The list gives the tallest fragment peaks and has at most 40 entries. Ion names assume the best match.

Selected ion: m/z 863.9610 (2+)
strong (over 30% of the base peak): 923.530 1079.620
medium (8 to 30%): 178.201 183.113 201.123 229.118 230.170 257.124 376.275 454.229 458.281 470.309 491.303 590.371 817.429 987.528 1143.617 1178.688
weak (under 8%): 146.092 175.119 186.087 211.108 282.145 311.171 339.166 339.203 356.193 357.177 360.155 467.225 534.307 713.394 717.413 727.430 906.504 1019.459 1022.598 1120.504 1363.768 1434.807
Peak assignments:
| m/z | ion |
|---|---|
| 175.119 | y1 +R |
| 534.307 | y4 +LM[+15.9949]V |
| 987.528 | y8 |
| 1143.617 | y10 +GV |
| 229.118 | b2 +EV |
| 357.177 | b4 +AG |
| 470.309 | y4-CH4SO |
| 713.394 | y6-CH4SO |
| 923.530 | y8-CH4SO |
| 1022.598 | y9-CH4SO |
| 1079.620 | y10-CH4SO |
| 1178.688 | y11-CH4SO |
| 1363.768 | y13-CH4SO |
| 1434.807 | y14-CH4SO |
| 211.108 | b2-H2O |
| 282.145 | b3-H2O |
| 339.166 | b4-H2O |
| 467.225 | b5-H2O |
| 201.123 | a2 |
Leading candidate: EVAGQVGVPLQDLM[+15.9949]VR (0.90)
PTMs: oxidation on M14; Formula: C74H127N21O24S; Calculated monoisotopic mass: 1725.9084 Da; Precursor error: -0.5 ppm; Intensity explained: 60%; Stretches of unproven order: E1-V2, A3-G4, Q5-V6, G7-V8, P9-D12, L13-V15

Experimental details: Derived from Mus musculus. Conditions of this sample: run type: fraction series; material: liver; genotype: Hlcs floxed; time: 24 h fasted; tmt mix: eGFP-injected control and iCre-injected Hlcs liver knockout; fraction: 24. Digestion was done with trypsin. Spectra were acquired by HCD fragmentation; the instrument was Orbitrap Fusion Lumos.